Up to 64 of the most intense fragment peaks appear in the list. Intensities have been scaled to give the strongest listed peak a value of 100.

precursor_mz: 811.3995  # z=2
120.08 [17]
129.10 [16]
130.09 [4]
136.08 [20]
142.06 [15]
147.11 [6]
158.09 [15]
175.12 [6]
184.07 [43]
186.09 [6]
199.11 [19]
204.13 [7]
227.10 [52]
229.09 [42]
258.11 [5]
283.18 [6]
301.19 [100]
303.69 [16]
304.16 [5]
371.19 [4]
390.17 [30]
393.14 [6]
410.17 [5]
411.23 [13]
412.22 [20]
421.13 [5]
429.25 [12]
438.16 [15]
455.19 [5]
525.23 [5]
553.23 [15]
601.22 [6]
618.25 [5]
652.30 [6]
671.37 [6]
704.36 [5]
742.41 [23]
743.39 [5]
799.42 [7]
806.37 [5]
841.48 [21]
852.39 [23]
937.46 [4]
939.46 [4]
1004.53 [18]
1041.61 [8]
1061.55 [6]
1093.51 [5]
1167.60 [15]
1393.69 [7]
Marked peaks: {"129.10": "y1-H2O", "130.09": "y1-NH3", "136.08": "Imm-Y", "147.11": "y1", "199.11": "int PE-CO", "204.13": "y2", "227.10": "int PE", "229.09": "b2", "283.18": "y3-H2O", "301.19": "y3", "371.19": "int EIQ", "390.17": "int PEY", "412.22": "y4-NH3", "429.25": "y4", "438.16": "b4-NH3", "455.19": "b4", "553.23": "int PEYY", "601.22": "b5-NH3", "618.25": "b5", "652.30": "int PEYYV", "671.37": "y6", "742.41": "y7", "841.48": "y8", "1004.53": "y9", "1167.60": "y10", "1393.69": "y12"}
Possible peptides:
- (+57.02)-GNPEYYVAEIQPGK 0.65
Measured neutral mass: 1620.784 Da

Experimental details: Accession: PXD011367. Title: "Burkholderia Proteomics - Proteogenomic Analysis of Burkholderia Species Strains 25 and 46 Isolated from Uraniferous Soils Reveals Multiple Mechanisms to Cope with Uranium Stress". The specimen is from Burkholderia sp. H5.7(2011). Recorded for this sample: strain: SRS-46; genome: SAMN08567954; material: cells; treatment: uranyl nitrate; dose: 1000 µM uranium; time: 1 day; medium: 4 M medium with 0.04% yeast extract. Digestion: trypsin. Instrument of acquisition: Q Exactive.